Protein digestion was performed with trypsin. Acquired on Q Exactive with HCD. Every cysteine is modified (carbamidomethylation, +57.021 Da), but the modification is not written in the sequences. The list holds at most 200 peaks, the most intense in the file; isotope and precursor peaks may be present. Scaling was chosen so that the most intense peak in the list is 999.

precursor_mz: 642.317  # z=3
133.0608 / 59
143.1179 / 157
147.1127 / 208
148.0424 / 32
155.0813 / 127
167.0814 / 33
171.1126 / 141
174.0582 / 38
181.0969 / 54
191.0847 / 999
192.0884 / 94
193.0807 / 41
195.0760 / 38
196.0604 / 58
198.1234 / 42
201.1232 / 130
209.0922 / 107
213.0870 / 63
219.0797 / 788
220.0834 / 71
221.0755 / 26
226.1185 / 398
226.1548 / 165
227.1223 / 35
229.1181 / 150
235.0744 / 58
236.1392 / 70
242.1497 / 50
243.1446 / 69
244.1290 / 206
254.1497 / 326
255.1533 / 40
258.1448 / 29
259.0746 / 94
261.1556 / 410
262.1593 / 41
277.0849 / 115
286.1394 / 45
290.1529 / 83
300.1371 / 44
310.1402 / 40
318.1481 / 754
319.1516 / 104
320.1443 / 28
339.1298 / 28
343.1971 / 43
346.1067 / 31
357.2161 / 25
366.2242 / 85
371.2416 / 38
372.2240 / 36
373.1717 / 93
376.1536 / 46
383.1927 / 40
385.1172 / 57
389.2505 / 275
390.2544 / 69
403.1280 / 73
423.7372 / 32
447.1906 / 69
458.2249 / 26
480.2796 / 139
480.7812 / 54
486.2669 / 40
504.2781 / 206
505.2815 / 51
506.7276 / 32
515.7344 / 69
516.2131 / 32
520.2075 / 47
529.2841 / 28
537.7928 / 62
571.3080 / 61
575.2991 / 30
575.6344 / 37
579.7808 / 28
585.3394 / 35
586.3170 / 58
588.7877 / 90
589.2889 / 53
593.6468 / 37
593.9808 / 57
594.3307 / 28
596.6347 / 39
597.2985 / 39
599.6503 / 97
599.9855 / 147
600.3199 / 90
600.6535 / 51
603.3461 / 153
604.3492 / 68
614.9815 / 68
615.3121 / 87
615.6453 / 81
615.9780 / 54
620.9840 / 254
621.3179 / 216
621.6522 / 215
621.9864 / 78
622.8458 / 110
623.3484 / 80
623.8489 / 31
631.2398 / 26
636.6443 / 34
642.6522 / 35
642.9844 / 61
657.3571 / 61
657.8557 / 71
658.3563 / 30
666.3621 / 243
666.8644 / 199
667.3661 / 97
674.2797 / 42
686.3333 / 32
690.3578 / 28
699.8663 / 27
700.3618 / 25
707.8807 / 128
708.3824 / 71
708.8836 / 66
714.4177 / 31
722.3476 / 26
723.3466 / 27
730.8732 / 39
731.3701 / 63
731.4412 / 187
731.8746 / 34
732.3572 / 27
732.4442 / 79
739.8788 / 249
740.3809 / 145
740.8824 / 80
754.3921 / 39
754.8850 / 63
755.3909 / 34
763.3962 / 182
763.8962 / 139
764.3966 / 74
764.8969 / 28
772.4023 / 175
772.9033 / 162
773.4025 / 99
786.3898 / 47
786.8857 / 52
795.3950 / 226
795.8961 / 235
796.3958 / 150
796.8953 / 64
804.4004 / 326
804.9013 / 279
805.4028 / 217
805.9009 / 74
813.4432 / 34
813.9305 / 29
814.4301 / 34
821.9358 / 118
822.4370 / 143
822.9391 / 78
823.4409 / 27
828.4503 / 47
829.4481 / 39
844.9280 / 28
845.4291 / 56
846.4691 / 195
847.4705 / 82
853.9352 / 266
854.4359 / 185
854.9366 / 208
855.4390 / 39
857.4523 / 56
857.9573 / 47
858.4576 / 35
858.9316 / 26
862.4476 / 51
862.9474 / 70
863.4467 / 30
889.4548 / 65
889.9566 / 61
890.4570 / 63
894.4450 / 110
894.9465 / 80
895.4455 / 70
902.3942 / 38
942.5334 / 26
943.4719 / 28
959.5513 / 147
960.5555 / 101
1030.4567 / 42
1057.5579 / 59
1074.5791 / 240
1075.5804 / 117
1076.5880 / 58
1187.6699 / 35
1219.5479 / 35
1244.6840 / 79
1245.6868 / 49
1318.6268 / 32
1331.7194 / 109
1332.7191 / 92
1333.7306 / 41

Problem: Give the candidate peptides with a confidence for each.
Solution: {"M(ox)AVEM(ox)SGLDLDKVDKNK": 0.99}

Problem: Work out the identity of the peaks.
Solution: a2 191.0847, b2 219.0797, b3 318.1481, y2 261.1556, b3-CH4SO 254.1497, y14++ 804.4004, y14++ isotope 804.9013, y3 389.2505, y15++ 853.9352, parent-CH4SO+++ 620.9840, y13++ 739.8788, y12++ 666.3621, y9 1074.5791, y14-H2O++ isotope 795.8961, y14-H2O++ 795.3950, y14++ 2nd isotope 805.4028, parent-CH4SO+++ isotope 621.3179, parent-CH4SO+++ 2nd isotope 621.6522, y1 147.1127, y15++ 2nd isotope 854.9366, y2-NH3 244.1290, y4 504.2781, y12++ isotope 666.8644, y7 846.4691, y6 731.4412, y15++ isotope 854.4359, y14-CH4SO++ 772.4023, y14-CH4SO++ isotope 772.9033, internal AV-CO 143.1179, y5 603.3461, internal VE 229.1181, y14-H2O++ 2nd isotope 796.3958, y8 959.5513, y13++ isotope 740.3809, y15-CH4SO++ isotope 822.4370, internal AV 171.1126, y8++ 480.2796, internal VE-CO 201.1232, y13-CH4SO++ 707.8807, b2-CH4SO 155.0813, y15-CH4SO++ 821.9358, y9 isotope 1075.5804, internal EM(ox) 277.0849, y11++ 622.8458, y12 1331.7194, b3 isotope 319.1516, y8 isotope 960.5555, y14-CH4SO++ 2nd isotope 773.4025, y12++ 2nd isotope 667.3661, internal EM(ox)-H2O 259.0746, a2 isotope 192.0884, internal SGLD 373.1717, y12 isotope 1332.7191, y6++ 366.2242, a3 290.1529, y7 isotope 847.4705, y11++ isotope 623.3484, y13++ 2nd isotope 740.8824, y11 1244.6840, y6 isotope 732.4442, y15-CH4SO++ 2nd isotope 822.9391, parent-CH4SO+++ 3rd isotope 621.9864, y14++ 3rd isotope 805.9009, b2 isotope 220.0834, y12-H2O++ isotope 657.8557, y13-CH4SO++ isotope 708.3824, y2-H2O 243.1446, y3 isotope 390.2544, b4 447.1906, y5 isotope 604.3492, y13-CH4SO++ 2nd isotope 708.8836, y16++ 889.4548, y14-H2O++ 3rd isotope 796.8953, y13-NH3++ 731.3701, y16++ 2nd isotope 890.4570, y9++ 537.7928, y12-H2O++ 657.3571, y16++ isotope 889.9566, y9-NH3 1057.5579, y5-NH3 586.3170, y9 2nd isotope 1076.5880, internal M(ox)S 235.0744, y15-NH3++ 845.4291, y16-CH4SO++ 857.4523, y8++ isotope 480.7812, y4 isotope 505.2815, y11 isotope 1245.6868, y16-CH4SO++ isotope 857.9573, y7-H2O 828.4503, internal VEM(ox) 376.1536, internal GLD 286.1394, b3-H2O 300.1371, internal DKV 343.1971, b7-CH4SO 674.2797, y2 isotope 262.1593, y12 2nd isotope 1333.7306, b4-CH4SO 383.1927, y4-H2O 486.2669, b3-CH4SO isotope 255.1533, y15++ 3rd isotope 855.4390, y7-H2O isotope 829.4481, y13-H2O++ 730.8732, y3-H2O 371.2416, b9-CH4SO 902.3942, y3-NH3 372.2240, y5-H2O 585.3394, y16-CH4SO++ 2nd isotope 858.4576, y10 1187.6699, y13-NH3++ isotope 731.8746, parent-NH3+++ 636.6443, y7++ 423.7372, y6-NH3 714.4177, y11++ 2nd isotope 623.8489, y12-H2O++ 2nd isotope 658.3563, internal SGL 258.1448, y10++ 594.3307, y9-NH3++ 529.2841, y15-H2O++ 844.9280, y15-CH4SO++ 3rd isotope 823.4409, internal DKVD 458.2249, y8-NH3 942.5334, y6-H2O++ 357.2161

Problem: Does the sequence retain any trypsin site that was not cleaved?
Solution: Missed after K12 and K15; count 2.

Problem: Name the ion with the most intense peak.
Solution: The signal at m/z 191.0847 is annotated a2: the first 2 residues (MA), charge 1+, minus CO.

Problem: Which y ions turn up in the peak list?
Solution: y1, y2, y3, y4, y5, y6, y7, y8, y9, y10, y11, y12, y13, y14, y15 and y16.

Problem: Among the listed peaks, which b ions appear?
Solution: b2, b3 and b4.